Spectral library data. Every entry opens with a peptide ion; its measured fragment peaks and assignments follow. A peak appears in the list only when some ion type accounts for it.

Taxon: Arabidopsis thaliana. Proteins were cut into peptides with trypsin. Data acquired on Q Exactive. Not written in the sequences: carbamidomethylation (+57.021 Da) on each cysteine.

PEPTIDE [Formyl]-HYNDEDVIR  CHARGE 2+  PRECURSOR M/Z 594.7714
136.076   272 immonium Y
138.067   189 a1
166.062   999 b1
175.120   385 y1
288.205   69 y2
301.131   194 a2
311.113   101 b2-H2O
329.127   214 b2
387.272   298 y3
502.301   117 y4
631.347   262 y5
746.376   200 y6
784.252   90 b6-H2O
802.264   66 b6
843.390   167 y7-NH3
860.415   649 y7
1006.447   74 y8-NH3
1023.481   461 y8
Chance of being right: 0.90

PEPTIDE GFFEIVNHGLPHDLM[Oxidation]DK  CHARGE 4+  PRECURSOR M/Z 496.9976
120.082   999 immonium F
129.103   35 y1-H2O
130.087   27 y1-NH3
147.113   35 y1
177.103   361 a2
185.165   44 IV-CO internal
205.098   57 b2
211.145   10 LP internal
213.162   12 IV internal
215.141   50 EI-CO internal
243.135   19 EI internal
249.125   174 FE-CO internal
252.110   30 NH internal
262.141   19 y2
277.120   160 FE internal
308.172   20 HGL internal
309.132   21 NHG internal
387.678   10 y6++
390.205   23 FEI internal
409.176   21 y3
422.215   21 NHGL internal
436.204   47 y7++
458.260   11 y4-CH4SO
504.257   11 y4-H2O
557.788   12 b10++
573.291   57 y5-CH4SO
589.787   35 y10++
614.807   11 y11-CH4SO++
637.291   46 y5
646.810   12 y11++
696.345   25 y12++
720.887   10 y13-CH4SO++
752.883   19 y13++
807.408   78 b7
871.404   108 y7
977.511   25 y9-CH4SO
1041.506   33 y9
Chance of being right: 0.99